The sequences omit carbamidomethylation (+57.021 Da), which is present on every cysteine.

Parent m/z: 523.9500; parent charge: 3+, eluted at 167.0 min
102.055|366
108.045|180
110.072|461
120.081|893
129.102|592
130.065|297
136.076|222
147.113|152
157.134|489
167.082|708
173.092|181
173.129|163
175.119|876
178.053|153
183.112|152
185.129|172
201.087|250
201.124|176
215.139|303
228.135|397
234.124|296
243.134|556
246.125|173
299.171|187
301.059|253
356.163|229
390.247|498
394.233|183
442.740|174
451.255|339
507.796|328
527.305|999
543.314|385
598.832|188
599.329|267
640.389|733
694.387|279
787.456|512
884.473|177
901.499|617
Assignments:
527.305,y4
120.081,imm F
175.119,y1
640.389,y5
901.499,y7
243.134,int. LE
787.456,y6
390.247,y3
157.134,int. AL-28
110.072,imm H
228.135,int. LN
543.314,y9^2+
102.055,imm E
451.255,y7^2+
507.796,y8^2+
215.139,int. LE-28
599.329,y10-18^2+ iso1
201.087,int. EA
356.163,b3
598.832,y10-18^2+
299.171,int. ALN
394.233,y6^2+
173.092,int. EA-28
884.473,y7-17
442.740,y7-17^2+
185.129,int. AL
Peptide: [Gln->pyro-Glu]-QMLEALNFLHSKR - 90%
Mods: cyclisation to pyroglutamate on the N-terminus
Chemical formula: C70H112N20O19S
Calculated monoisotopic mass: 1568.8133 Da
Precursor error: +9.4 ppm
Explained intensity: 74%
Bonds covered: 9 of 12
Residues the ladder does not order: Q1-L3, S11-K12

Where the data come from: This sample is of Homo sapiens origin. Experimental condition: material: peripheral blood mononuclear cells; treatment: inflammatory stimulation; extract: nuclear proteins; method: Q Exactive LC-MS/MS. Cleavage enzyme: trypsin. Fragmented using HCD.